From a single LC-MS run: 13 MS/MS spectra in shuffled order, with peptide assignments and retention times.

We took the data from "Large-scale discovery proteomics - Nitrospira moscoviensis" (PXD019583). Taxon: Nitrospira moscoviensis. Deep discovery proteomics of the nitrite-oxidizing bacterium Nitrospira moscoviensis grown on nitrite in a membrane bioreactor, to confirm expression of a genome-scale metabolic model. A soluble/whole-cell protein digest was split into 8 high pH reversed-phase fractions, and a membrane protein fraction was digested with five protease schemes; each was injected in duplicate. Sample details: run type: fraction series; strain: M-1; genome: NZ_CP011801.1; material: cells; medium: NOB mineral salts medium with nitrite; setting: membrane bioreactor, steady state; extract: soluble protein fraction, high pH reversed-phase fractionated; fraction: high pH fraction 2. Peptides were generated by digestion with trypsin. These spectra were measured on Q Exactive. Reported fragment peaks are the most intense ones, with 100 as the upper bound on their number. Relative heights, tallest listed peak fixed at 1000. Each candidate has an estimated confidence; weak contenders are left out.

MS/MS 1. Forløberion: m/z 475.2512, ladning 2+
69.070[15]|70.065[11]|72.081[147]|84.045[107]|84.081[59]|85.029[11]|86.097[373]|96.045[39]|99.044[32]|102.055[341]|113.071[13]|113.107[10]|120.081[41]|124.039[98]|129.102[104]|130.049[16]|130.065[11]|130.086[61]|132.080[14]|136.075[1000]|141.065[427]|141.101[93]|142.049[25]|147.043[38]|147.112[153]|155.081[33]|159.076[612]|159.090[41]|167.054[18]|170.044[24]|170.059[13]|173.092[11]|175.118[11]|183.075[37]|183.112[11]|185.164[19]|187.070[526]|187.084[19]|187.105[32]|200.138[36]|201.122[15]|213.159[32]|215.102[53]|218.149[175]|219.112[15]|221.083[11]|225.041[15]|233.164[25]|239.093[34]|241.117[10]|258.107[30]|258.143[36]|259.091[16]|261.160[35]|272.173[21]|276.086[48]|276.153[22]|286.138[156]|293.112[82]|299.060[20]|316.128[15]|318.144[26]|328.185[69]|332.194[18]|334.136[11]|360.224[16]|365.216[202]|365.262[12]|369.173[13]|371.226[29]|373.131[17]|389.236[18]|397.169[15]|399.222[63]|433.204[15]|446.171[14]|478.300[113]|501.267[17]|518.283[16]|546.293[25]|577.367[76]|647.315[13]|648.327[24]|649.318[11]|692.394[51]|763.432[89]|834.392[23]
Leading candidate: GEADVLFAK (0.99)
Explained peaks: a2 159.076, b2 187.070, L/I immonium 86.097, E immonium 102.055, y3 365.216, y2 218.149, ADV internal 286.138, y1 147.112, V immonium 72.081, y4 478.300, E-H2O immonium 84.045, y1-H2O 129.102, y7 763.432, y5 577.367, DVL internal 328.185, ADVL internal 399.222, y1-NH3 130.086, K-NH3 immonium 84.081, DV internal 215.102, y6 692.394, F immonium 120.081, y2-H2O 200.138, LF internal 261.160, DV-CO internal 187.105, VL internal 213.159, b3 258.107, LF-CO internal 233.164, VL-CO internal 185.164, LFA internal 332.194, b4 373.131, VLF internal 360.224, y2-NH3 201.122, FA internal 219.112
Eluted at 42.8 min

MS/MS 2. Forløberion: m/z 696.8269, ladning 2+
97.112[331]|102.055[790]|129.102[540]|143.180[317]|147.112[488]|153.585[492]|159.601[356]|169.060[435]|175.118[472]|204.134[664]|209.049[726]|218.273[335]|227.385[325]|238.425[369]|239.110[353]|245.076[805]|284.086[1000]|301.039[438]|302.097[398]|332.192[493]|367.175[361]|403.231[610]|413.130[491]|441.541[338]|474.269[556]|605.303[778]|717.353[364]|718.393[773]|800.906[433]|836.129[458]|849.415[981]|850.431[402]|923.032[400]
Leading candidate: EGDEIMLMAAQGK (0.99)
Explained peaks: b3-H2O 284.086, DE internal 245.076, a1 102.055, y6 605.303, y7 718.393, y2 204.134, y4 403.231, y5 474.269, y1-H2O 129.102, y3 332.192, b4-H2O 413.130, y1 147.112, b2-H2O 169.060, b3 302.097
Eluted at 59.6 min

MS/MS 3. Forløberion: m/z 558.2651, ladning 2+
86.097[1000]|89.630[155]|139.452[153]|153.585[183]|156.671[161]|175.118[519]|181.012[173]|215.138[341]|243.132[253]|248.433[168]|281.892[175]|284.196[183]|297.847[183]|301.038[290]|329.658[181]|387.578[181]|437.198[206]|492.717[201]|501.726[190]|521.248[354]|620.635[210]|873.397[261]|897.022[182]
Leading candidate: IEGTGHSAGMR (0.99)
Explained peaks: L/I immonium 86.097, y1 175.118, y5 521.248, a2 215.138, y9 873.397, b2 243.132, y9++ 437.198, y10-H2O++ 492.717, y10++ 501.726, y6++ 329.658
Eluted at 7.4 min

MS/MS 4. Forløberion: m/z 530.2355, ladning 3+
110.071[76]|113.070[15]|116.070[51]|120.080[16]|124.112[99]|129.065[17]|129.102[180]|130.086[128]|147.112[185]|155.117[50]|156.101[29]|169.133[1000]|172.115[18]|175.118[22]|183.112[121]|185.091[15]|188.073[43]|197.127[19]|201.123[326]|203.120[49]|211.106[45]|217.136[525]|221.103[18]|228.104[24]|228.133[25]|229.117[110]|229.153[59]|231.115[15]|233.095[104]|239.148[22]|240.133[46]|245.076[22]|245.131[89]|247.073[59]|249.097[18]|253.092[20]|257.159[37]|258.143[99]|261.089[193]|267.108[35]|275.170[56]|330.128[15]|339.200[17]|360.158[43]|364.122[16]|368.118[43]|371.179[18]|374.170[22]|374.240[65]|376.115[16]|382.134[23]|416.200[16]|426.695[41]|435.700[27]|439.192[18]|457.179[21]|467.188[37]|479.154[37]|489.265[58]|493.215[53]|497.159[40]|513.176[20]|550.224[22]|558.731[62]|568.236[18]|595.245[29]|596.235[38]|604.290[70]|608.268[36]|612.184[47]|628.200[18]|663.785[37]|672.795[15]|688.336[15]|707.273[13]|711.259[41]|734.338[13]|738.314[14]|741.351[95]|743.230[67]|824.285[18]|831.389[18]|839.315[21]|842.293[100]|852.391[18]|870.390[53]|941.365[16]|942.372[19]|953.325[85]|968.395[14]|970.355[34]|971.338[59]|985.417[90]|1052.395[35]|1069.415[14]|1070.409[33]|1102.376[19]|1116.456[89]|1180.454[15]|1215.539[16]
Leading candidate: LMEVMDEHDDVQK (0.99)
Explained peaks: a2 217.136, y1 147.112, y1-H2O 129.102, y1-NH3 130.086, y2-NH3 258.143, y6 741.351, b8 985.417, b2 245.131, y9 1116.456, H immonium 110.071, b5 604.290, y3 374.240, y9++ 558.731, y4 489.265, y2 275.170, y7 870.390, b8++ 493.215, HDD internal 368.118, MEV internal 360.158, y7-H2O++ 426.695, DEHD internal 497.159, HDDV internal 467.188, y2-H2O 257.159, y11-H2O++ 663.785, y10++ 608.268, y7++ 435.700, DEH internal 382.134, b3 374.170, y9-NH3++ 550.224, MDEH internal 513.176, y6++ 371.179, y7-H2O 852.391, DEH-H2O internal 364.122, MDE internal 376.115, y10 1215.539, y11++ 672.795, DDV internal 330.128, y12++ 738.314, y8-NH3 968.395
Eluted at 38.6 min

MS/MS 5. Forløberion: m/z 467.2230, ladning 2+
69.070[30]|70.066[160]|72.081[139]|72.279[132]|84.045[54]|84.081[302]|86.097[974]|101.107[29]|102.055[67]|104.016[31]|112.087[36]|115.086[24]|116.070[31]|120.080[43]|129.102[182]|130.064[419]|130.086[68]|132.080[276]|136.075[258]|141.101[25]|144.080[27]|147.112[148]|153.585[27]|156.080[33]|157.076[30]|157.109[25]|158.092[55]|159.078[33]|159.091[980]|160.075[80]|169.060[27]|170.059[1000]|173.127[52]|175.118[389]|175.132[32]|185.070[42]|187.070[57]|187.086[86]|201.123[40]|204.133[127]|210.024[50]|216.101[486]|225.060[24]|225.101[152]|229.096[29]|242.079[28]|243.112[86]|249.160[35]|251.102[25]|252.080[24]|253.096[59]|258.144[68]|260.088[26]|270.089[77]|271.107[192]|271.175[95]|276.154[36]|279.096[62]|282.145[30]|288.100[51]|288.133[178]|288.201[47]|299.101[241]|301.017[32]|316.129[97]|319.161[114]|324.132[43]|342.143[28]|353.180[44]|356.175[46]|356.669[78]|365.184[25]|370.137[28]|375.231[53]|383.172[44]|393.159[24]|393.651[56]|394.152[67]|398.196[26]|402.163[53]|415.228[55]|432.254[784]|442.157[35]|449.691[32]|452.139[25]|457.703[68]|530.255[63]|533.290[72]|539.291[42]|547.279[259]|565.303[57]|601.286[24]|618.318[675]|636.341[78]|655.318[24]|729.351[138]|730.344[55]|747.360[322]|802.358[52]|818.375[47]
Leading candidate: WEADGSIR (0.99)
Explained peaks: W immonium 159.091, L/I immonium 86.097, y4 432.254, y6 618.318, y1 175.118, y7 747.360, y5 547.279, a2 288.133, y7-H2O 729.351, b2 316.129, y2-NH3 271.175, GSI internal 258.144, E immonium 102.055, y5-NH3 530.255, AD internal 187.070, y4-NH3 415.228, y1-NH3 158.092, E-H2O immonium 84.045, y3 375.231, SI-CO internal 173.127, y2 288.201, SI internal 201.123, R-NH3 immonium 112.087, DGS internal 260.088, y1-H2O 157.109, y6-NH3 601.286
Eluted at 29.2 min

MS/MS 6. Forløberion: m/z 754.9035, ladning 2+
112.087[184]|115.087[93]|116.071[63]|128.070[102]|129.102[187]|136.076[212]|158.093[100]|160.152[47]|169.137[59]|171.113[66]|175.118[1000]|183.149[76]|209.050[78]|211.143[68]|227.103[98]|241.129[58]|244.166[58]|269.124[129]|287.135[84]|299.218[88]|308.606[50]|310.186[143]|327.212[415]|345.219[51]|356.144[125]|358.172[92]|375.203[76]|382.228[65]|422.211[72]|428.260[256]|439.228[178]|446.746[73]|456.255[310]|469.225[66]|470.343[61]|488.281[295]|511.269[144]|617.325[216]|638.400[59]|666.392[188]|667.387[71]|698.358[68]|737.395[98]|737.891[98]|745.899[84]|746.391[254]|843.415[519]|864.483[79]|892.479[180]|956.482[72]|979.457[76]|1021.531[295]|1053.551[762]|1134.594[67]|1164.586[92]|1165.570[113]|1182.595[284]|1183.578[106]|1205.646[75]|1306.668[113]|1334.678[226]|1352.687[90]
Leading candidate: LGREPLPEEIAER (0.99)
Explained peaks: y1 175.118, y9 1053.551, y7 843.415, b3 327.212, b4 456.255, y4 488.281, b9 1021.531, y10 1182.595, a4 428.260, precursor-NH3++ 746.391, b12 1334.678, y5 617.325, b6 666.392, R-NH3 immonium 112.087, b8 892.479, b4-NH3 439.228, b9++ 511.269, b3-NH3 310.186, PEE internal 356.144, y10-NH3 1165.570, y1-NH3 158.093, EP internal 227.103, y10-H2O 1164.586, y3-NH3 358.172, a3 299.218, y2-NH3 287.135, precursor-H2O++ 745.899, PL-CO internal 183.149, y3 375.203, b11 1205.646, b8++ 446.746, y7++ 422.211, y12++ 698.358, PL internal 211.143, b10 1134.594, b2 171.113, LPEE internal 469.225, b7++ 382.228, a6 638.400
Eluted at 42.9 min

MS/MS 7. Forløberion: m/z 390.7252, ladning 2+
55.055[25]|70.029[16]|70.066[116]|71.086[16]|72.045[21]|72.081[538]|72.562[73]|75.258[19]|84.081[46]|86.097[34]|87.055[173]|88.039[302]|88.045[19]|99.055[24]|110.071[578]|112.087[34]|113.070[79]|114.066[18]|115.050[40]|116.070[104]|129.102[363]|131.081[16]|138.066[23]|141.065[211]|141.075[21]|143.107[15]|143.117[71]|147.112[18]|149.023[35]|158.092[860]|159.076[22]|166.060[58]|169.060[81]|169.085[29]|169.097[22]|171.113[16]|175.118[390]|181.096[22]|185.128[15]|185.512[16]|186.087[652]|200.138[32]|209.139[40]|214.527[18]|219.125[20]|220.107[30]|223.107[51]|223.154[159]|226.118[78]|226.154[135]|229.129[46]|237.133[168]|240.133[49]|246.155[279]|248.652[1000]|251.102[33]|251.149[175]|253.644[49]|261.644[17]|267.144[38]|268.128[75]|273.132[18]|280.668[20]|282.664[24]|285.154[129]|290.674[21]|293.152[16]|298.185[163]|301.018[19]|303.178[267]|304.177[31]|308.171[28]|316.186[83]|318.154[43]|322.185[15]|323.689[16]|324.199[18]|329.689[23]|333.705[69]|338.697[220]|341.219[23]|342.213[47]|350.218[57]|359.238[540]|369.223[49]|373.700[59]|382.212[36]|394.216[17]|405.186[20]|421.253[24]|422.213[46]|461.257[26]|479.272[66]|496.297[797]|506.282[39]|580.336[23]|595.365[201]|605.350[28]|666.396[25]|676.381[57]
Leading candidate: NAVHIAR (0.99)
Explained peaks: y4++ 248.652, a2 158.092, y4 496.297, b2 186.087, H immonium 110.071, y3 359.238, V immonium 72.081, y1 175.118, y2 246.155, y5 595.365, HI internal 251.149, a1 87.055, VH internal 237.133, y5++ 298.185, HI-CO internal 223.154, b3 285.154, b2-NH3 169.060, b3-NH3 268.128, AV-CO internal 143.117, y6++ 333.705, y4-NH3 479.272, VHI internal 350.218, y3-NH3 342.213, b4 422.213, y2-NH3 229.129, VH-CO internal 209.139, b3-H2O 267.144, precursor-NH3++ 382.212, L/I immonium 86.097, R-NH3 immonium 112.087, AVH internal 308.171, y6 666.396, AVHI internal 421.253, b4-NH3 405.186, a4 394.216, AV internal 171.113, HIA internal 322.185, IA internal 185.128
Eluted at 3.8 min

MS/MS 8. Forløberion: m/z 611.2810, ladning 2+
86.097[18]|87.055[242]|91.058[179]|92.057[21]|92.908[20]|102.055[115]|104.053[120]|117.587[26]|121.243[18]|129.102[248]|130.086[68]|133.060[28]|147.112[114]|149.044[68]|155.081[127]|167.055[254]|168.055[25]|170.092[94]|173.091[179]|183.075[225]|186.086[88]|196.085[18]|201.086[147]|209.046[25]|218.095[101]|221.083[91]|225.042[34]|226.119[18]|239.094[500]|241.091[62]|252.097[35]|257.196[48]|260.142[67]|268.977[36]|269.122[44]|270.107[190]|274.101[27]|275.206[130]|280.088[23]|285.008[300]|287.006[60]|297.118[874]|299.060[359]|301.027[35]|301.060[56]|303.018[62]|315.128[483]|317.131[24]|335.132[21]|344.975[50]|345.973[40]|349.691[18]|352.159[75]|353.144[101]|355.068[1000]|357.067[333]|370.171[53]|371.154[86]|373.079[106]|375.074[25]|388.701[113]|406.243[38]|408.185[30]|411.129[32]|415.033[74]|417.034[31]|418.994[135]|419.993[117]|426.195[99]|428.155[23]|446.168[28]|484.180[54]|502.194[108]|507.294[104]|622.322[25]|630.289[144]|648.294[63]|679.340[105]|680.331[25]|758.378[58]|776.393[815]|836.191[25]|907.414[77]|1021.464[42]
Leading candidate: EANMPGDTMKK (0.99)
Explained peaks: b3-H2O 297.118, y7 776.393, b3 315.128, y1-H2O 129.102, N immonium 87.055, b2-H2O 183.075, PGD internal 270.107, a2 173.091, b2 201.086, PGDTMK internal 630.289, y2 275.206, M immonium 104.053, a1 102.055, y1 147.112, y7++ 388.701, PGDTM internal 502.194, y6 679.340, y4 507.294, PGDT internal 371.154, y1-NH3 130.086, y7-H2O 758.378, y2-H2O 257.196, y3 406.243, b4 446.168, GDT internal 274.101, y5 622.322, b4-H2O 428.155
Eluted at 13.8 min

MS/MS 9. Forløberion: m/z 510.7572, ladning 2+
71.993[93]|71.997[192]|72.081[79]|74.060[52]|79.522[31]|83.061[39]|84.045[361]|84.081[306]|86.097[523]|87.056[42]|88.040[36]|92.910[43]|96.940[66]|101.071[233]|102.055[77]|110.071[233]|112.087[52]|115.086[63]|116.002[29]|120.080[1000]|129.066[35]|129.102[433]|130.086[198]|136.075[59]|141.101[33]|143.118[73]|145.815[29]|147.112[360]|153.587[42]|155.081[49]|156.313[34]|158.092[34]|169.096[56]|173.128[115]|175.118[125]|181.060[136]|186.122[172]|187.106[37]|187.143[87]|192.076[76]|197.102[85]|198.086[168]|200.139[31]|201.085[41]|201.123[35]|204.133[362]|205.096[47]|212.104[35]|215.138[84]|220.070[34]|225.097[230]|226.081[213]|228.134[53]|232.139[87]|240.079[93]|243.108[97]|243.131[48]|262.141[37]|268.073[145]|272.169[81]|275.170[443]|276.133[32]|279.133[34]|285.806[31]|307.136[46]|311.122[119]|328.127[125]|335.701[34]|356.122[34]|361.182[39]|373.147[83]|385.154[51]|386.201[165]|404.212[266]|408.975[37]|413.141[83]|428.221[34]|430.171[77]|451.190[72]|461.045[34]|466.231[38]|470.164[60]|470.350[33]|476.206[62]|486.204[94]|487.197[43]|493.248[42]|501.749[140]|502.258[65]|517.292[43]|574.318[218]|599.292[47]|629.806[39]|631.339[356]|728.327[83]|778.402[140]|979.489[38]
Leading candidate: QNFGGIEAGK (0.99)
Explained peaks: F immonium 120.080, L/I immonium 86.097, y3 275.170, y1-H2O 129.102, y2 204.133, E-H2O immonium 84.045, y1 147.112, y7 631.339, K-NH3 immonium 84.081, y4 404.212, a1 101.071, b2-H2O 225.097, y6 574.318, b2-NH3 226.081, y1-NH3 130.086, y2-H2O 186.122, y4-H2O 386.201, precursor-H2O++ 501.749, y8 778.402, b2 243.108, b5-H2O 486.204, IE-CO internal 215.138, b7-H2O 728.327, b3-NH3 373.147, E immonium 102.055, b4-NH3 430.171, GGI internal 228.134, IE internal 243.131, FG internal 205.096, b6-H2O 599.292, y5 517.292, N immonium 87.056, EA internal 201.085, y2-NH3 187.106, AG internal 129.066
Eluted at 28.0 min

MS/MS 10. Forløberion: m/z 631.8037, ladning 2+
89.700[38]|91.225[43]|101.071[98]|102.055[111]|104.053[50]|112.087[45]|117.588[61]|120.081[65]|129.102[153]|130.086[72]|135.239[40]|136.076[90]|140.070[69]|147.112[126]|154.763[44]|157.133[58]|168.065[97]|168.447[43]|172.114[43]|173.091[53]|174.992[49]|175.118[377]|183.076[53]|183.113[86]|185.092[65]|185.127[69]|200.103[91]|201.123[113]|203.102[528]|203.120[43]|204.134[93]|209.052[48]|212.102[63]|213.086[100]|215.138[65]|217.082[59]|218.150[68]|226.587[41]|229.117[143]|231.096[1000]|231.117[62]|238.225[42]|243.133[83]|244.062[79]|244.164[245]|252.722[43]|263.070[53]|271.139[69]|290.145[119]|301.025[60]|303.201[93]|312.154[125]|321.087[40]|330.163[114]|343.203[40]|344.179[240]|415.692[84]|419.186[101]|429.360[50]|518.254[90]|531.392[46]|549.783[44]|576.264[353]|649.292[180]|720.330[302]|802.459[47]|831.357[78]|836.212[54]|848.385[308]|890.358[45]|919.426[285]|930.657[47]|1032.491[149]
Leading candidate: TELAQAMVEDR (0.99)
Explained peaks: b2 231.096, a2 203.102, y1 175.118, y7 848.385, y6 720.330, y8 919.426, b3 344.179, y5 649.292, VE internal 229.117, y2 290.145, VE-CO internal 201.123, E immonium 102.055, y3 419.186, b2-H2O 213.086, Q immonium 101.071, AQ internal 200.103, y4 518.254, y7-H2O++ 415.692, EL internal 243.133, y7-NH3 831.357, LA internal 185.127, AQA internal 271.139, EL-CO internal 215.138, MV internal 231.117, LA-CO internal 157.133, M immonium 104.053, R-NH3 immonium 112.087, MV-CO internal 203.120
Eluted at 43.0 min

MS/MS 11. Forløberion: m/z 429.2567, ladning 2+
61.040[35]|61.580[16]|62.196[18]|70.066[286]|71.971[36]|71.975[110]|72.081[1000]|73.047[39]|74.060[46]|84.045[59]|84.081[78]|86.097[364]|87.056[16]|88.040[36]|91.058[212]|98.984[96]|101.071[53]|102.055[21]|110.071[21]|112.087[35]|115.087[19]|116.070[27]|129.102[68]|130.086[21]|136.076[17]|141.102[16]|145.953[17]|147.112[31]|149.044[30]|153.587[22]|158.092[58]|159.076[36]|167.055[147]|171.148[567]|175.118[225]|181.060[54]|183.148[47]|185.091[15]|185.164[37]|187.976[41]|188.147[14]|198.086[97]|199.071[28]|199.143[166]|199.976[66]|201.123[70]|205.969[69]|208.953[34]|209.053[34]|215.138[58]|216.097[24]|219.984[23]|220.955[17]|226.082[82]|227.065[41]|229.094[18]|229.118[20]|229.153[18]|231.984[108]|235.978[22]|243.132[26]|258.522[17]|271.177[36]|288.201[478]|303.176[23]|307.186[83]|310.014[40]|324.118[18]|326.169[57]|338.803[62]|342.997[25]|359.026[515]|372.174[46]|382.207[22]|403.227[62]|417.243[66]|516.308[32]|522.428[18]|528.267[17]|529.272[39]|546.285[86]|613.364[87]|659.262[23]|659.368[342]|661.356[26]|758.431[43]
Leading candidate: VVLEEIR (0.99)
Explained peaks: V immonium 72.081, a2 171.148, y2 288.201, L/I immonium 86.097, y5 659.368, y1 175.118, b2 199.143, y4 546.285, y3 417.243, E-H2O immonium 84.045, y1-NH3 158.092, LE-CO internal 215.138, LEE internal 372.174, y6 758.431, y2-NH3 271.177, R-NH3 immonium 112.087, LE internal 243.132, E immonium 102.055
Eluted at 34.6 min

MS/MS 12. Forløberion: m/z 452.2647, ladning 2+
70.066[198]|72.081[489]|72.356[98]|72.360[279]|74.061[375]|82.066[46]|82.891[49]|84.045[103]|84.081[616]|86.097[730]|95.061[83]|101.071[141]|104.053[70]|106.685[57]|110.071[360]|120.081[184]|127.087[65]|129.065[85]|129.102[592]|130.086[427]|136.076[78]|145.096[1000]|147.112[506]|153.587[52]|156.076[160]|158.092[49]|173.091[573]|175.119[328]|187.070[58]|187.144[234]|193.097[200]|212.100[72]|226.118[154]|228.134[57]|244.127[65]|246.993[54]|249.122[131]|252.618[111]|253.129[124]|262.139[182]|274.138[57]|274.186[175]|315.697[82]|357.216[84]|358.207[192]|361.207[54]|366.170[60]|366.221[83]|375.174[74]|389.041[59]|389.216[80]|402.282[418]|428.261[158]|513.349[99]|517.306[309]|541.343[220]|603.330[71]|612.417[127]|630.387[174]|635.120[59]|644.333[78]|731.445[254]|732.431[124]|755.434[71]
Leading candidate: TATLDVRK (0.99)
Explained peaks: a2 145.096, L/I immonium 86.097, K-NH3 immonium 84.081, y1-H2O 129.102, b2 173.091, y1 147.112, V immonium 72.081, y1-NH3 130.086, y3 402.282, a1 74.061, y4 517.306, y6 731.445, y5 630.387, y6-H2O++ 357.216, y6++ 366.221, y5++ 315.697, b3 274.138
Eluted at 8.9 min

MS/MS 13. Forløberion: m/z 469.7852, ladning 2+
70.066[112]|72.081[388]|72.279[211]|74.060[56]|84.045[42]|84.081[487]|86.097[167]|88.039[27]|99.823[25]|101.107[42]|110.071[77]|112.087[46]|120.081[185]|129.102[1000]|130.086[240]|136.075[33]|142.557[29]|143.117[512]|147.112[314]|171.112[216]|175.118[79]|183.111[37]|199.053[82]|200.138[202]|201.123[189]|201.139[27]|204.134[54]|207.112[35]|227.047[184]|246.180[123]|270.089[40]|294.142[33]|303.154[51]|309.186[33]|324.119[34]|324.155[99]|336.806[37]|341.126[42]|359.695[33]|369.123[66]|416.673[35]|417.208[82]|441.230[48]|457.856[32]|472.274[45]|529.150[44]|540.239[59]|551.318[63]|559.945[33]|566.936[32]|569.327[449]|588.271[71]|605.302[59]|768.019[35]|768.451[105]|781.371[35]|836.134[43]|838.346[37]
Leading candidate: AVAKPPEVK (0.98)
Explained peaks: y1-H2O 129.102, a2 143.117, K-NH3 immonium 84.081, y5 569.327, V immonium 72.081, y1 147.112, y1-NH3 130.086, b2 171.112, y2 246.180, P immonium 70.066, y7 768.451, PPE internal 324.155, y5-H2O 551.318, y4 472.274, K immonium 101.107, E-H2O immonium 84.045
Eluted at 10.0 min